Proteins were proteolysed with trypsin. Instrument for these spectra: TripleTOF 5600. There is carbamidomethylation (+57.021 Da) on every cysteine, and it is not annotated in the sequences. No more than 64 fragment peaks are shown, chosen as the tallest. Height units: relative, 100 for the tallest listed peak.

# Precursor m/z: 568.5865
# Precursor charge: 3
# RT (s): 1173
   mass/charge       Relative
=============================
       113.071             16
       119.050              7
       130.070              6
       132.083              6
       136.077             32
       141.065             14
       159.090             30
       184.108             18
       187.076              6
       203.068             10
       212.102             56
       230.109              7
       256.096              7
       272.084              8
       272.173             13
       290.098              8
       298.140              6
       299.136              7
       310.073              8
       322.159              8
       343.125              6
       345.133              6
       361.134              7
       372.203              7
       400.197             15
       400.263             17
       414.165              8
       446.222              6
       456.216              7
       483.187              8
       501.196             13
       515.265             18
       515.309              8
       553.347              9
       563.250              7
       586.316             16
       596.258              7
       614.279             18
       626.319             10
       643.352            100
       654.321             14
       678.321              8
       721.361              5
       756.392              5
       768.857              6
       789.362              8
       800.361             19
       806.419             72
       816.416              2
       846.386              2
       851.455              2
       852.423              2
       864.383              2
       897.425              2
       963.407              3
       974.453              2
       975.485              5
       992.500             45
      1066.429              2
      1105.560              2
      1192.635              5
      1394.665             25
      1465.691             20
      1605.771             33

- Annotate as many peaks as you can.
  y(3) +RPK = 400.263, y(6) +GAD = 643.352, y(7) +Y = 806.419, y(8) +W = 992.500, y(9) +I = 1105.560, y(10) +S = 1192.635, y(11)²⁺ +D = 654.321, y(12) +S = 1394.665, y(13) +A = 1465.691, y(6)-NH3 = 626.319, y(8)-NH3 = 975.485, b(2)-H3PO4 = 141.065, b(3)-H3PO4 = 212.102, b(4)-H3PO4 = 299.136, b(5)-H3PO4 = 414.165, b(6)-H3PO4 = 501.196, b(7)-H3PO4 = 614.279, b(8)-H3PO4 = 800.361, b(9)-H3PO4 = 963.407, int(SDS) = 290.098, int(ASDS) = 361.134, imm(Y) = 136.077, imm(W) = 159.090

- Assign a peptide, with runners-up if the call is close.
  S(ph)AASDSIWYGADRPK, 0.99

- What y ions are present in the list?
  y3, y6, y7, y8, y9, y10, y11, y12 and y13.